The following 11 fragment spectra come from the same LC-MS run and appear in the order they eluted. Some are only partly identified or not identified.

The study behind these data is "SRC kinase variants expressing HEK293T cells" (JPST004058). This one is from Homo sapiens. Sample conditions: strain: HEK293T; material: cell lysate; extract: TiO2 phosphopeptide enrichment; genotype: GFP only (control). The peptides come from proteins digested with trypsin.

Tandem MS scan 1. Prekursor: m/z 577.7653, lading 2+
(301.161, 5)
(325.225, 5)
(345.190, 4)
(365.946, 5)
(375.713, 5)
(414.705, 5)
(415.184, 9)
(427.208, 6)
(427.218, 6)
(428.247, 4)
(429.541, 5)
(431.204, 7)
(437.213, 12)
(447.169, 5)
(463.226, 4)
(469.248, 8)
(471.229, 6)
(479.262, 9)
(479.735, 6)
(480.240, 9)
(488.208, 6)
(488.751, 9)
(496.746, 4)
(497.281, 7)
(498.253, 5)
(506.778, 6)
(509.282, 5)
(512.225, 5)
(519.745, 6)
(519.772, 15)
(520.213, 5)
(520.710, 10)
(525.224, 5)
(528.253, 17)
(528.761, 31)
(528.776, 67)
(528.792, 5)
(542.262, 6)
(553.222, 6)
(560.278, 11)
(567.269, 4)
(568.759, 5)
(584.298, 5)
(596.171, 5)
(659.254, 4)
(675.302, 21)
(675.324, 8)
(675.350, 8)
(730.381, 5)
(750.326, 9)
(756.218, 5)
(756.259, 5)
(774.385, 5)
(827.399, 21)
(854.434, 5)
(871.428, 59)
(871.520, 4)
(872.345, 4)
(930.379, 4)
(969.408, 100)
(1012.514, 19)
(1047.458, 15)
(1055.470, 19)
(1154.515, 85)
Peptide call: GKPVDSQTS(ph)R (weak) / GKPVDSQT(ph)SR (weak) / GKPVDS(ph)QTSR (very weak)
The fragments leave the site open.
Protein: HBS1-like protein (HBS1L, Q9Y450); Protein's organism: Homo sapiens
Assignments (first sequence):
(301.161, 5) unknown
(325.225, 5) internal-KPV
(345.190, 4) y3-98
(365.946, 5) unknown
(375.713, 5) unknown
(414.705, 5) unknown
(415.184, 9) unknown
(427.208, 6) unknown
(427.218, 6) unknown
(428.247, 4) unknown
(429.541, 5) unknown
(431.204, 7) unknown
(437.213, 12) unknown
(447.169, 5) unknown
(463.226, 4) unknown
(469.248, 8) unknown
(471.229, 6) unknown
(479.262, 9) b5-18
(479.735, 6) unknown
(480.240, 9) b5-17
(488.208, 6) unknown
(488.751, 9) unknown
(496.746, 4) unknown
(497.281, 7) b5
(498.253, 5) unknown
(506.778, 6) unknown
(509.282, 5) unknown
(512.225, 5) unknown
(519.745, 6) unknown
(519.772, 15) unknown
(520.213, 5) unknown
(520.710, 10) unknown
(525.224, 5) unknown
(528.253, 17) unknown
(528.761, 31) unknown
(528.776, 67) precursor-98^2
(528.792, 5) unknown
(542.262, 6) unknown
(553.222, 6) y4-18
(560.278, 11) y5-98
(567.269, 4) b6-17
(568.759, 5) precursor-18^2
(584.298, 5) b6
(596.171, 5) unknown
(659.254, 4) unknown
(675.302, 21) y6-98
(675.324, 8) unknown
(675.350, 8) unknown
(730.381, 5) unknown
(750.326, 9) unknown
(756.218, 5) unknown
(756.259, 5) y6-17
(774.385, 5) y7-98
(827.399, 21) unknown
(854.434, 5) unknown
(871.428, 59) y8-98
(871.520, 4) unknown
(872.345, 4) y7
(930.379, 4) unknown
(969.408, 100) y8
(1012.514, 19) unknown
(1047.458, 15) unknown
(1055.470, 19) unknown
(1154.515, 85) precursor

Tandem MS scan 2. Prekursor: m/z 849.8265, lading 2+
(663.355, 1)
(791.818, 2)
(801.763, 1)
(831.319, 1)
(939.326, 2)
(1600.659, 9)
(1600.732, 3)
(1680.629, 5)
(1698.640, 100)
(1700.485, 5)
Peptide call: RDS(ph)DAGSST(ph)PTTSTR (very weak) / RDSDAGS(ph)ST(ph)PTTSTR (very weak) / RDSDAGSS(ph)T(ph)PTTSTR (very weak)
The fragments leave the site open.
Assignments (first sequence):
(663.355, 1) unknown
(791.818, 2) unknown
(801.763, 1) unknown
(831.319, 1) unknown
(939.326, 2) b9-98
(1600.659, 9) unknown
(1600.732, 3) unknown
(1680.629, 5) unknown
(1698.640, 100) precursor
(1700.485, 5) unknown

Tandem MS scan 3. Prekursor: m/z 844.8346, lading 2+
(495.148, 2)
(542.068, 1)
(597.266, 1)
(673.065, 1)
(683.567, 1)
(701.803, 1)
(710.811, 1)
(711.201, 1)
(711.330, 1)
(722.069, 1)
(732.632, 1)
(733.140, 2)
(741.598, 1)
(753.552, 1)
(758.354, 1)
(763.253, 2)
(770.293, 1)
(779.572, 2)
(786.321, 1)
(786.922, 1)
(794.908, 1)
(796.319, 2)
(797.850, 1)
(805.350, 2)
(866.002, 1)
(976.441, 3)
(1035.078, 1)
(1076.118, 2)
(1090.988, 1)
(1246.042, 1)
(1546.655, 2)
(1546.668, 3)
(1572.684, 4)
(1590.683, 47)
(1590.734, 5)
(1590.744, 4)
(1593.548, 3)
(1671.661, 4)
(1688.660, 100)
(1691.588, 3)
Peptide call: TS(ph)PEMSNSNNDERK (weak) / T(ph)SPEMSNSNNDERK (very weak)
The fragments leave the site open.
Assignments (first sequence):
(495.148, 2) b4
(542.068, 1) unknown
(597.266, 1) unknown
(673.065, 1) unknown
(683.567, 1) unknown
(701.803, 1) y12-18^2
(710.811, 1) y12^2
(711.201, 1) unknown
(711.330, 1) unknown
(722.069, 1) unknown
(732.632, 1) unknown
(733.140, 2) unknown
(741.598, 1) unknown
(753.552, 1) unknown
(758.354, 1) y6-17
(763.253, 2) b13-17^2
(770.293, 1) unknown
(779.572, 2) unknown
(786.321, 1) unknown
(786.922, 1) unknown
(794.908, 1) unknown
(796.319, 2) unknown
(797.850, 1) unknown
(805.350, 2) unknown
(866.002, 1) unknown
(976.441, 3) y8
(1035.078, 1) unknown
(1076.118, 2) unknown
(1090.988, 1) unknown
(1246.042, 1) unknown
(1546.655, 2) unknown
(1546.668, 3) unknown
(1572.684, 4) unknown
(1590.683, 47) unknown
(1590.734, 5) unknown
(1590.744, 4) unknown
(1593.548, 3) unknown
(1671.661, 4) unknown
(1688.660, 100) precursor
(1691.588, 3) unknown

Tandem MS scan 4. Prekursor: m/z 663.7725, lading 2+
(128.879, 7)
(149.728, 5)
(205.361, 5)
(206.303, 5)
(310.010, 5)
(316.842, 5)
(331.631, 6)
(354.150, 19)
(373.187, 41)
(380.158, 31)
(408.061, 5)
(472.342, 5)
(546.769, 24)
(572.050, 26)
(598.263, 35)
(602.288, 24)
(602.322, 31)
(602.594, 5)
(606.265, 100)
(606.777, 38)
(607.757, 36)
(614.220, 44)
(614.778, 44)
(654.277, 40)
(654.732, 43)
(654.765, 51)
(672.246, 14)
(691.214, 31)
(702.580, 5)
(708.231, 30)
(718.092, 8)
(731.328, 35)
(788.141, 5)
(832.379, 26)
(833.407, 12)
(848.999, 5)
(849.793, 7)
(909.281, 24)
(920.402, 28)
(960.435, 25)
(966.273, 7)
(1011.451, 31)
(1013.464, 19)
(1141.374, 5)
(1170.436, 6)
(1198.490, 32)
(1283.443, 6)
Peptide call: QAS(ph)QTESADGPR (strong)
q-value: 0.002; Protein: KICSTOR complex protein SZT2 (SZT2, Q5T011); Protein's organism: Homo sapiens
Assignments:
(128.879, 7) unknown
(149.728, 5) unknown
(205.361, 5) unknown
(206.303, 5) unknown
(310.010, 5) unknown
(316.842, 5) unknown
(331.631, 6) unknown
(354.150, 19) unknown
(373.187, 41) unknown
(380.158, 31) unknown
(408.061, 5) unknown
(472.342, 5) unknown
(546.769, 24) unknown
(572.050, 26) unknown
(598.263, 35) unknown
(602.288, 24) y6
(602.322, 31) unknown
(602.594, 5) unknown
(606.265, 100) unknown
(606.777, 38) unknown
(607.757, 36) unknown
(614.220, 44) unknown
(614.778, 44) precursor-98^2
(654.277, 40) unknown
(654.732, 43) unknown
(654.765, 51) precursor-18^2
(672.246, 14) unknown
(691.214, 31) unknown
(702.580, 5) unknown
(708.231, 30) unknown
(718.092, 8) unknown
(731.328, 35) y7
(788.141, 5) unknown
(832.379, 26) y8
(833.407, 12) unknown
(848.999, 5) unknown
(849.793, 7) unknown
(909.281, 24) unknown
(920.402, 28) unknown
(960.435, 25) y9
(966.273, 7) unknown
(1011.451, 31) unknown
(1013.464, 19) unknown
(1141.374, 5) unknown
(1170.436, 6) unknown
(1198.490, 32) unknown
(1283.443, 6) unknown

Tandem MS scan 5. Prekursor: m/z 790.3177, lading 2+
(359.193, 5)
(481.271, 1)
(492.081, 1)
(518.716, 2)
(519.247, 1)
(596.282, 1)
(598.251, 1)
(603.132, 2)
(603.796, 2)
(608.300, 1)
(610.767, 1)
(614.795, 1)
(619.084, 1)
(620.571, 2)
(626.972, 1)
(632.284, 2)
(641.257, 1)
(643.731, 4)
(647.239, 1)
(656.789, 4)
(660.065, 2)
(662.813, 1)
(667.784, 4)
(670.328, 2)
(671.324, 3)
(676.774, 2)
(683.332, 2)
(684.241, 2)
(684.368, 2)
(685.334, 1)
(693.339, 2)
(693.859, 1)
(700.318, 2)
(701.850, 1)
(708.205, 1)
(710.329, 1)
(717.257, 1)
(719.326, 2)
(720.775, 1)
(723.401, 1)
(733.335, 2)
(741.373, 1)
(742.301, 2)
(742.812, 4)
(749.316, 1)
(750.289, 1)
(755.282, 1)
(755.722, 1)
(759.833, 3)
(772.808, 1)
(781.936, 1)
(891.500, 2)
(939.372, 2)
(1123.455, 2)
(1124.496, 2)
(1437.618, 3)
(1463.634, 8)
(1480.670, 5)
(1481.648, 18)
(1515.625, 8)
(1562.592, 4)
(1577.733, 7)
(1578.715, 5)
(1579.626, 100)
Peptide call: S(ph)GM(ox)NSPLRTT(ph)PDK (weak) / SGM(ox)NS(ph)PLRTT(ph)PDK (very weak) / S(ph)GM(ox)NSPLRT(ph)TPDK (very weak) / SGM(ox)NS(ph)PLRT(ph)TPDK (very weak)
The fragments leave the site open.
Protein: Zinc finger protein 148 (ZNF148, Q9UQR1); Protein's organism: Homo sapiens
Assignments (first sequence):
(359.193, 5) y3
(481.271, 1) unknown
(492.081, 1) unknown
(518.716, 2) unknown
(519.247, 1) unknown
(596.282, 1) y10-17^2
(598.251, 1) unknown
(603.132, 2) unknown
(603.796, 2) unknown
(608.300, 1) unknown
(610.767, 1) b11-98^2
(614.795, 1) unknown
(619.084, 1) unknown
(620.571, 2) unknown
(626.972, 1) unknown
(632.284, 2) unknown
(641.257, 1) y5
(643.731, 4) unknown
(647.239, 1) unknown
(656.789, 4) unknown
(660.065, 2) unknown
(662.813, 1) unknown
(667.784, 4) unknown
(670.328, 2) unknown
(671.324, 3) unknown
(676.774, 2) unknown
(683.332, 2) unknown
(684.241, 2) unknown
(684.368, 2) unknown
(685.334, 1) unknown
(693.339, 2) unknown
(693.859, 1) unknown
(700.318, 2) unknown
(701.850, 1) unknown
(708.205, 1) unknown
(710.329, 1) unknown
(717.257, 1) b12^2
(719.326, 2) unknown
(720.775, 1) unknown
(723.401, 1) unknown
(733.335, 2) unknown
(741.373, 1) unknown
(742.301, 2) unknown
(742.812, 4) unknown
(749.316, 1) unknown
(750.289, 1) unknown
(755.282, 1) unknown
(755.722, 1) unknown
(759.833, 3) unknown
(772.808, 1) unknown
(781.936, 1) unknown
(891.500, 2) unknown
(939.372, 2) b8
(1123.455, 2) b10-98
(1124.496, 2) unknown
(1437.618, 3) unknown
(1463.634, 8) unknown
(1480.670, 5) unknown
(1481.648, 18) unknown
(1515.625, 8) unknown
(1562.592, 4) unknown
(1577.733, 7) unknown
(1578.715, 5) unknown
(1579.626, 100) precursor

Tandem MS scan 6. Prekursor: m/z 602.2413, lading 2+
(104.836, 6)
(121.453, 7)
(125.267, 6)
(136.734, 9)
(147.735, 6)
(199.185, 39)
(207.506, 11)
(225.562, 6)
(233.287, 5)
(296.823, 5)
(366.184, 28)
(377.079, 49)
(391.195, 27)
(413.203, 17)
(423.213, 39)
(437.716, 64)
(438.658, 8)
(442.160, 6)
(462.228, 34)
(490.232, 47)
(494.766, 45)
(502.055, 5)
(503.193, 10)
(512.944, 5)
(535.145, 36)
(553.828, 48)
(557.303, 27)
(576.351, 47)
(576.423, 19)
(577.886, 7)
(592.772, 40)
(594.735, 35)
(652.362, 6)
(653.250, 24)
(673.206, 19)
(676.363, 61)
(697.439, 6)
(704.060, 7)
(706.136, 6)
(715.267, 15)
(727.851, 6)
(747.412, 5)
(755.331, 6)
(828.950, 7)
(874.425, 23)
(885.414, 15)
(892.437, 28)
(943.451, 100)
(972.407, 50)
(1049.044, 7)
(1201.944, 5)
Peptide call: AC(cam)S(ph)ETLAESR (strong)
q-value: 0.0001; Protein: Zinc finger protein 839 (ZNF839, A8K0R7); Protein's organism: Homo sapiens
Assignments:
(104.836, 6) unknown
(121.453, 7) unknown
(125.267, 6) unknown
(136.734, 9) unknown
(147.735, 6) unknown
(199.185, 39) unknown
(207.506, 11) unknown
(225.562, 6) unknown
(233.287, 5) unknown
(296.823, 5) unknown
(366.184, 28) unknown
(377.079, 49) unknown
(391.195, 27) y3
(413.203, 17) unknown
(423.213, 39) unknown
(437.716, 64) y8-98^2
(438.658, 8) unknown
(442.160, 6) unknown
(462.228, 34) y4
(490.232, 47) unknown
(494.766, 45) unknown
(502.055, 5) unknown
(503.193, 10) unknown
(512.944, 5) unknown
(535.145, 36) unknown
(553.828, 48) unknown
(557.303, 27) y5-18
(576.351, 47) unknown
(576.423, 19) unknown
(577.886, 7) unknown
(592.772, 40) unknown
(594.735, 35) unknown
(652.362, 6) unknown
(653.250, 24) unknown
(673.206, 19) unknown
(676.363, 61) y6
(697.439, 6) unknown
(704.060, 7) unknown
(706.136, 6) unknown
(715.267, 15) unknown
(727.851, 6) unknown
(747.412, 5) unknown
(755.331, 6) unknown
(828.950, 7) unknown
(874.425, 23) y8-98
(885.414, 15) unknown
(892.437, 28) unknown
(943.451, 100) unknown
(972.407, 50) y8
(1049.044, 7) unknown
(1201.944, 5) unknown

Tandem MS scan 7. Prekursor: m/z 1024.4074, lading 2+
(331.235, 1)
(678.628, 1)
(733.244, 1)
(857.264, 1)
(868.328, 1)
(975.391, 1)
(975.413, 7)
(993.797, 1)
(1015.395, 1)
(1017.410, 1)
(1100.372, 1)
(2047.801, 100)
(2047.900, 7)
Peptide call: GRES(ph)DEDTEDASETDLAK (very weak) / GRESDEDTEDAS(ph)ETDLAK (very weak) / GRESDEDT(ph)EDASETDLAK (very weak) / GRESDEDTEDASET(ph)DLAK (very weak)
The fragments leave the site open.
Assignments (first sequence):
(331.235, 1) y3
(678.628, 1) unknown
(733.244, 1) unknown
(857.264, 1) unknown
(868.328, 1) unknown
(975.391, 1) unknown
(975.413, 7) precursor-98^2
(993.797, 1) unknown
(1015.395, 1) precursor-18^2
(1017.410, 1) unknown
(1100.372, 1) unknown
(2047.801, 100) precursor
(2047.900, 7) unknown

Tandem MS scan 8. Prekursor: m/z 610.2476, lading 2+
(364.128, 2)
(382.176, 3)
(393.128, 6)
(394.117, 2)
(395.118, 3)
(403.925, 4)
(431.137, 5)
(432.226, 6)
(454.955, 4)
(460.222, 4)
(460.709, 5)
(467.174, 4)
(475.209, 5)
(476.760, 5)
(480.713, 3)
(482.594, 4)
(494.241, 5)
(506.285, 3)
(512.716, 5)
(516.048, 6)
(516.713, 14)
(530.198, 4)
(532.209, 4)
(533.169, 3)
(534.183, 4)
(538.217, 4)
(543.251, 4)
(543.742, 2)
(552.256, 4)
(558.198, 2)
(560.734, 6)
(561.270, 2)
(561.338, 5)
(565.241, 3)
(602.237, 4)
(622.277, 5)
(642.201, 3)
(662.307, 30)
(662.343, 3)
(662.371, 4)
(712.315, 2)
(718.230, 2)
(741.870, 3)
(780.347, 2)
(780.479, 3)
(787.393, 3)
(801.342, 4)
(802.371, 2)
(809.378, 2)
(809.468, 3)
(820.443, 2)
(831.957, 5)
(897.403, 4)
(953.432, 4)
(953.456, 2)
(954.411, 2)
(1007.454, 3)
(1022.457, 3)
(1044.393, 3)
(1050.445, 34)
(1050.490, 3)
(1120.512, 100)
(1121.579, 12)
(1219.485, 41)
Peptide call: VS(ph)GSFPEDSSK (strong)
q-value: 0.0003; Protein: Syntaxin-7 (STX7, O15400); Protein's organism: Homo sapiens
Assignments:
(364.128, 2) unknown
(382.176, 3) unknown
(393.128, 6) b4-18
(394.117, 2) unknown
(395.118, 3) unknown
(403.925, 4) unknown
(431.137, 5) unknown
(432.226, 6) unknown
(454.955, 4) unknown
(460.222, 4) b5-98
(460.709, 5) unknown
(467.174, 4) unknown
(475.209, 5) unknown
(476.760, 5) unknown
(480.713, 3) unknown
(482.594, 4) unknown
(494.241, 5) unknown
(506.285, 3) unknown
(512.716, 5) unknown
(516.048, 6) unknown
(516.713, 14) unknown
(530.198, 4) unknown
(532.209, 4) unknown
(533.169, 3) unknown
(534.183, 4) unknown
(538.217, 4) unknown
(543.251, 4) unknown
(543.742, 2) unknown
(552.256, 4) unknown
(558.198, 2) b5
(560.734, 6) unknown
(561.270, 2) precursor-98^2
(561.338, 5) unknown
(565.241, 3) unknown
(602.237, 4) unknown
(622.277, 5) unknown
(642.201, 3) unknown
(662.307, 30) y6
(662.343, 3) unknown
(662.371, 4) unknown
(712.315, 2) unknown
(718.230, 2) unknown
(741.870, 3) unknown
(780.347, 2) unknown
(780.479, 3) unknown
(787.393, 3) unknown
(801.342, 4) b8-98
(802.371, 2) unknown
(809.378, 2) y7
(809.468, 3) unknown
(820.443, 2) unknown
(831.957, 5) unknown
(897.403, 4) unknown
(953.432, 4) y9
(953.456, 2) unknown
(954.411, 2) unknown
(1007.454, 3) unknown
(1022.457, 3) y10-98
(1044.393, 3) unknown
(1050.445, 34) unknown
(1050.490, 3) unknown
(1120.512, 100) unknown
(1121.579, 12) unknown
(1219.485, 41) unknown

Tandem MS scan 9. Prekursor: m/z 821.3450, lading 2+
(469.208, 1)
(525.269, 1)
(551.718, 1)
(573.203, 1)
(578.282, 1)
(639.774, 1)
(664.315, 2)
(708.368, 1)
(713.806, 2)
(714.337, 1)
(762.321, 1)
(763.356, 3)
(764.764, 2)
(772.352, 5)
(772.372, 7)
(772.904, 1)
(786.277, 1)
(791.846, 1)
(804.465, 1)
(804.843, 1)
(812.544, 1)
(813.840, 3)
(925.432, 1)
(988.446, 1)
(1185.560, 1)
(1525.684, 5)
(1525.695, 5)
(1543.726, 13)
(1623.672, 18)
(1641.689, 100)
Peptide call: ESPGDLTRS(ph)PEMDK (weak)
Assignments:
(469.208, 1) unknown
(525.269, 1) unknown
(551.718, 1) unknown
(573.203, 1) unknown
(578.282, 1) unknown
(639.774, 1) unknown
(664.315, 2) y12-98^2
(708.368, 1) unknown
(713.806, 2) unknown
(714.337, 1) unknown
(762.321, 1) unknown
(763.356, 3) unknown
(764.764, 2) unknown
(772.352, 5) precursor-98^2
(772.372, 7) unknown
(772.904, 1) unknown
(786.277, 1) y6
(791.846, 1) unknown
(804.465, 1) unknown
(804.843, 1) unknown
(812.544, 1) unknown
(813.840, 3) unknown
(925.432, 1) b9-98
(988.446, 1) unknown
(1185.560, 1) unknown
(1525.684, 5) unknown
(1525.695, 5) unknown
(1543.726, 13) unknown
(1623.672, 18) unknown
(1641.689, 100) precursor

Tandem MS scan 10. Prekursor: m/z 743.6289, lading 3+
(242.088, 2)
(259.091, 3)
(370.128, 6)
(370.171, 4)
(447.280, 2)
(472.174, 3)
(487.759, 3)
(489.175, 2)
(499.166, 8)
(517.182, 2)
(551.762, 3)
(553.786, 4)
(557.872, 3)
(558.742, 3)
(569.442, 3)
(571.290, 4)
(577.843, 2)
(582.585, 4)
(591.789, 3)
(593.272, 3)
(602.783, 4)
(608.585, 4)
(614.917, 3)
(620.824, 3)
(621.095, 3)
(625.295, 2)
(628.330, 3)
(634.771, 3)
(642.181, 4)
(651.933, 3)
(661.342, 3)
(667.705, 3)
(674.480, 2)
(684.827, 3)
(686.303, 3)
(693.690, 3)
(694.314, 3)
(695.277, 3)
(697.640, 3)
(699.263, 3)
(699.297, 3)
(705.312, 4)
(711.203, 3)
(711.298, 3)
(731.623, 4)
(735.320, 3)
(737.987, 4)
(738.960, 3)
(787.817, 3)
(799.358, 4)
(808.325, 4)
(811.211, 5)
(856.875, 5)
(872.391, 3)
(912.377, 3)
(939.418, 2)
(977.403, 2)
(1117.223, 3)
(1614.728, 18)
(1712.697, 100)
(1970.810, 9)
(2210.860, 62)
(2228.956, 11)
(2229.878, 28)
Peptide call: EEEEPMDTSSVTHT(ph)EHYK (very weak) / EEEEPMDTSSVT(ph)HTEHYK (very weak) / EEEEPMDTSS(ph)VTHTEHYK (very weak) / EEEEPMDTS(ph)SVTHTEHYK (very weak)
The fragments leave the site open.
Protein: Heterogeneous nuclear ribonucleoprotein R (HNRNPR, O43390); Protein's organism: Homo sapiens
Assignments (first sequence):
(242.088, 2) unknown
(259.091, 3) b2
(370.128, 6) b3-18
(370.171, 4) unknown
(447.280, 2) unknown
(472.174, 3) unknown
(487.759, 3) unknown
(489.175, 2) unknown
(499.166, 8) b4-18
(517.182, 2) b4
(551.762, 3) unknown
(553.786, 4) unknown
(557.872, 3) unknown
(558.742, 3) unknown
(569.442, 3) unknown
(571.290, 4) unknown
(577.843, 2) unknown
(582.585, 4) unknown
(591.789, 3) unknown
(593.272, 3) unknown
(602.783, 4) unknown
(608.585, 4) unknown
(614.917, 3) unknown
(620.824, 3) unknown
(621.095, 3) unknown
(625.295, 2) unknown
(628.330, 3) unknown
(634.771, 3) y10^2
(642.181, 4) unknown
(651.933, 3) unknown
(661.342, 3) unknown
(667.705, 3) unknown
(674.480, 2) unknown
(684.827, 3) unknown
(686.303, 3) unknown
(693.690, 3) unknown
(694.314, 3) unknown
(695.277, 3) unknown
(697.640, 3) unknown
(699.263, 3) unknown
(699.297, 3) unknown
(705.312, 4) unknown
(711.203, 3) unknown
(711.298, 3) unknown
(731.623, 4) unknown
(735.320, 3) unknown
(737.987, 4) unknown
(738.960, 3) unknown
(787.817, 3) unknown
(799.358, 4) unknown
(808.325, 4) y13^2
(811.211, 5) unknown
(856.875, 5) unknown
(872.391, 3) y15-98^2
(912.377, 3) y15-18^2
(939.418, 2) unknown
(977.403, 2) y7-18
(1117.223, 3) unknown
(1614.728, 18) y14-98
(1712.697, 100) y14
(1970.810, 9) y16
(2210.860, 62) unknown
(2228.956, 11) unknown
(2229.878, 28) unknown

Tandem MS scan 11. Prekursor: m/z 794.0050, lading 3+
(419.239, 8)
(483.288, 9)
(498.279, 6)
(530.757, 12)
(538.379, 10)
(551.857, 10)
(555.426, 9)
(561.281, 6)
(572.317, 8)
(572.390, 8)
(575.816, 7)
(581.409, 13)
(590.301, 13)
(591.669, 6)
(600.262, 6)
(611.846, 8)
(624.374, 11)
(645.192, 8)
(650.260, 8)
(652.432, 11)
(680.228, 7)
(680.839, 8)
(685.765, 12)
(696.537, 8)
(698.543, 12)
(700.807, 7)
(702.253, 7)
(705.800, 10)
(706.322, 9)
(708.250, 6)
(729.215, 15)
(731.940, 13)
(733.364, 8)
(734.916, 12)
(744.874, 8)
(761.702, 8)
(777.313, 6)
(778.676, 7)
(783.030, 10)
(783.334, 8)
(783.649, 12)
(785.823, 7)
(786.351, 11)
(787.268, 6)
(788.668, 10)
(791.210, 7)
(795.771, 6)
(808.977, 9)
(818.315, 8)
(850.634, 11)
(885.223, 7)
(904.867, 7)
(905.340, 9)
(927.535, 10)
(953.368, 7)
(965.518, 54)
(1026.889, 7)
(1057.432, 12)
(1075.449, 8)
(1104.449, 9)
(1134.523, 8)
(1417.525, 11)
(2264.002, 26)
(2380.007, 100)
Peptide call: EHYPVSSPSS(ph)PS(ph)PPAQPGGVSR (very weak) / EHYPVSSPS(ph)S(ph)PSPPAQPGGVSR (very weak) / EHYPVSS(ph)PSS(ph)PSPPAQPGGVSR (very weak)
The fragments leave the site open.
Assignments (first sequence):
(419.239, 8) unknown
(483.288, 9) unknown
(498.279, 6) unknown
(530.757, 12) unknown
(538.379, 10) unknown
(551.857, 10) unknown
(555.426, 9) unknown
(561.281, 6) unknown
(572.317, 8) y6
(572.390, 8) unknown
(575.816, 7) unknown
(581.409, 13) unknown
(590.301, 13) unknown
(591.669, 6) unknown
(600.262, 6) unknown
(611.846, 8) unknown
(624.374, 11) unknown
(645.192, 8) unknown
(650.260, 8) unknown
(652.432, 11) unknown
(680.228, 7) unknown
(680.839, 8) unknown
(685.765, 12) unknown
(696.537, 8) unknown
(698.543, 12) unknown
(700.807, 7) unknown
(702.253, 7) unknown
(705.800, 10) unknown
(706.322, 9) unknown
(708.250, 6) b12^2
(729.215, 15) unknown
(731.940, 13) unknown
(733.364, 8) unknown
(734.916, 12) unknown
(744.874, 8) unknown
(761.702, 8) unknown
(777.313, 6) unknown
(778.676, 7) unknown
(783.030, 10) unknown
(783.334, 8) unknown
(783.649, 12) unknown
(785.823, 7) unknown
(786.351, 11) unknown
(787.268, 6) unknown
(788.668, 10) unknown
(791.210, 7) unknown
(795.771, 6) unknown
(808.977, 9) unknown
(818.315, 8) unknown
(850.634, 11) unknown
(885.223, 7) unknown
(904.867, 7) b16^2
(905.340, 9) unknown
(927.535, 10) unknown
(953.368, 7) b17^2
(965.518, 54) y10
(1026.889, 7) unknown
(1057.432, 12) y20^2
(1075.449, 8) unknown
(1104.449, 9) unknown
(1134.523, 8) unknown
(1417.525, 11) unknown
(2264.002, 26) unknown
(2380.007, 100) precursor